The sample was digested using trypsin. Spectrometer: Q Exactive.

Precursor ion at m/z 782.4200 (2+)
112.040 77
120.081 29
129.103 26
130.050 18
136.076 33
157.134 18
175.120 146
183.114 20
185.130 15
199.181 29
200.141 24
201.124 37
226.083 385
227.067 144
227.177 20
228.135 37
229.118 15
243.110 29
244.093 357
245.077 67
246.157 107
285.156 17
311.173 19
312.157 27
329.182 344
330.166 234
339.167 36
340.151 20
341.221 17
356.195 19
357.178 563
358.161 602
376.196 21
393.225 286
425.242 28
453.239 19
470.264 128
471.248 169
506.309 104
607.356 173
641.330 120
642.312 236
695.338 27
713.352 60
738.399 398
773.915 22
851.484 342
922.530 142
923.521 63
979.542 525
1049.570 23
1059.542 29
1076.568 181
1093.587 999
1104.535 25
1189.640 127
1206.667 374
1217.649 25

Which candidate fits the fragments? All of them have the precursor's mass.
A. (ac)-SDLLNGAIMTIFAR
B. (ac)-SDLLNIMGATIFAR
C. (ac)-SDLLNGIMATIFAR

A, i.e. (ac)-SDLLNGAIMTIFAR. Counting the matched b and y ions gives 17 for A, 12 for B and 14 for C.

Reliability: strong, 90%
Fragment matches: 1093.587: y10; 358.161: b3; 979.542: y9; 738.399: y6; 1206.667: y11; 851.484: y7; 393.225: y3; 642.312: b6; 330.166: a3; 1076.568: y10-NH3; 607.356: y5; 471.248: b4; 175.120: y1; 227.067: b2-H2O; 922.530: y8; 1189.640: y11-NH3; 246.157: y2; 506.309: y4; 245.077: b2; 713.352: b7; 228.135: int LN; 201.124: int DL-CO; 199.181: int LL-CO; 243.110: int NGA; 120.081: imm F; 695.338: b7-H2O; 200.141: int LN-CO; 773.915: precursor-NH3^2; 376.196: y3-NH3; 227.177: int LL; 340.151: b3-H2O; 356.195: int LNGA; 453.239: b4-H2O; 130.050: b1; 157.134: int AI-CO; 285.156: int LNG; 341.221: int LLN; 185.130: int AI; 229.118: int DL